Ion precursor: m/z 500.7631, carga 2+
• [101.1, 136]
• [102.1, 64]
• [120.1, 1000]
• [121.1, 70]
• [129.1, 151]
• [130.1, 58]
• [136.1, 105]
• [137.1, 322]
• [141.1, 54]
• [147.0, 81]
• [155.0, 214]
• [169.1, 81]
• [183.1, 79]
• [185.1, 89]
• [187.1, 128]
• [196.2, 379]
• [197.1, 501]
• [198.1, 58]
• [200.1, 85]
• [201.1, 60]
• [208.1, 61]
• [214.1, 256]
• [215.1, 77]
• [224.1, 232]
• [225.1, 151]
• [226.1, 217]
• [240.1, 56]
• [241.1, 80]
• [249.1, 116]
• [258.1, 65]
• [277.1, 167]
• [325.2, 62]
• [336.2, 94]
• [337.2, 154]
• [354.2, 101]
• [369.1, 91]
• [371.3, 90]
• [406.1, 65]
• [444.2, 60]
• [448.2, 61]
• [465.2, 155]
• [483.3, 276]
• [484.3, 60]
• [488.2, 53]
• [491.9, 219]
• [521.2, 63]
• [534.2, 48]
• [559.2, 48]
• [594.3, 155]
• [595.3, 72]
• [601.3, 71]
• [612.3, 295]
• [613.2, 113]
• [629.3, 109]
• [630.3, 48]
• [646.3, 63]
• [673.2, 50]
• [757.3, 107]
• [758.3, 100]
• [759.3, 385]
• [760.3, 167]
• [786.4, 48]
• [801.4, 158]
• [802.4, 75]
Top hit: QLFEEQAK(+8)
Probability: 99%
Close rivals: nothing close
PTMs: a heavy SILAC label on K8 | Theoretical neutral mass: 999.5117 Da | Species: Homo sapiens | Stretches of unproven order: Q1-L2
Explained peaks:
120.1 → Imm-F
759.3 → y6
137.1 → y1-H2O
612.3 → y5
483.3 → y4
214.1 → a2
224.1 → b2-H2O
491.9 → prec-H2O^2+
226.1 → y2
155.0 → y1
760.3 → y6 isotope
465.2 → y4-H2O
594.3 → y5-H2O
337.2 → y3-NH3
101.1 → a1
613.2 → y5 isotope
629.3 → b5-H2O
757.3 → b6-H2O
354.2 → y3
336.2 → y3-H2O
371.3 → b3-H2O or y6-H2O^2+
208.1 → y2-H2O
484.3 → y4 isotope

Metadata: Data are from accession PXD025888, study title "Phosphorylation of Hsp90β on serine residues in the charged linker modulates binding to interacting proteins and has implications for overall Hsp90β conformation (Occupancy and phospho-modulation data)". The sample is from Homo sapiens. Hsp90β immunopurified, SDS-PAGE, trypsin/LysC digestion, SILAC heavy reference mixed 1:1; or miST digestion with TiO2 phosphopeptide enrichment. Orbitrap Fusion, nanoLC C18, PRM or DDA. Measurements were performed with Orbitrap Fusion as the instrument. MS2 resolution: low (0.5 m/z tolerance).